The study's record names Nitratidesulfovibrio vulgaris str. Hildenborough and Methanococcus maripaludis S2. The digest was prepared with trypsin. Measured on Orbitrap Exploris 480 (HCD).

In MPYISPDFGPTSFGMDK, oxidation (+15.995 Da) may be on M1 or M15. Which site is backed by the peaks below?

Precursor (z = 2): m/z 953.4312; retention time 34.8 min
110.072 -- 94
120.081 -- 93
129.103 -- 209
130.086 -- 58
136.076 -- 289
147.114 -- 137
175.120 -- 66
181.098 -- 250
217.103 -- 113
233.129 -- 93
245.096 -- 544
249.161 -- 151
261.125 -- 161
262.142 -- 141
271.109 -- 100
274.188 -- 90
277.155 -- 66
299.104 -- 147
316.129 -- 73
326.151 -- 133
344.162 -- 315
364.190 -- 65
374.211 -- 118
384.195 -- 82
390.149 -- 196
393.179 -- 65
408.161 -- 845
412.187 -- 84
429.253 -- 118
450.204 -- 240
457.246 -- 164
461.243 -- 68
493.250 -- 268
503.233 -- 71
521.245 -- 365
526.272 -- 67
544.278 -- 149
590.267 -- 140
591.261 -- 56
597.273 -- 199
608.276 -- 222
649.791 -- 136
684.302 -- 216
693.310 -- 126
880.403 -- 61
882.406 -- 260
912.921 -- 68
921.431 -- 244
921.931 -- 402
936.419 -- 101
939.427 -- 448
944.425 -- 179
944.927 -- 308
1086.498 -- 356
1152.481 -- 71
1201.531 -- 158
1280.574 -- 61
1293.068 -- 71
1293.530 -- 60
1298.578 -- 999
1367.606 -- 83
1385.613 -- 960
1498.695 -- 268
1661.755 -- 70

The assignment to M1 agrees with b3 at 408.161, y12 at 1298.578 and y13 at 1385.613, while the assignment to M15 does not. So it is M1: M[+15.9949]PYISPDFGPTSFGMDK.

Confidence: 99%
Identified fragments: 120.08 -> Imm-F; 129.10 -> y1-18; 130.09 -> y1-17; 136.08 -> Imm-Y; 147.11 -> y1; 181.10 -> b2-64; 217.10 -> a2; 233.13 -> int PY-28; 245.10 -> b2; 249.16 -> int YI-28; 261.13 -> int PY; 262.14 -> y2; 277.16 -> int YI; 344.16 -> b3-64; 364.19 -> int YIS; 374.21 -> int PYI; 390.15 -> b3-18; 393.18 -> y3; 408.16 -> b3; 450.20 -> y4; 457.25 -> b4-64; 461.24 -> int PYIS; 493.25 -> a4; 503.23 -> b4-18; 521.25 -> b4; 544.28 -> b5-64; 590.27 -> b5-18; 597.27 -> y5; 608.28 -> b5; 649.79 -> y12^2+; 684.30 -> y6; 693.31 -> y13^2+; 882.41 -> y8; 921.43 -> precursor-64^2+; 921.93 -> precursor-64^2+ isotope; 939.43 -> y9; 944.43 -> precursor-18^2+; 944.93 -> precursor-18^2+ isotope; 1086.50 -> y10; 1201.53 -> y11; 1280.57 -> y12-18; 1298.58 -> y12; 1367.61 -> y13-18; 1385.61 -> y13; 1498.70 -> y14; 1661.76 -> y15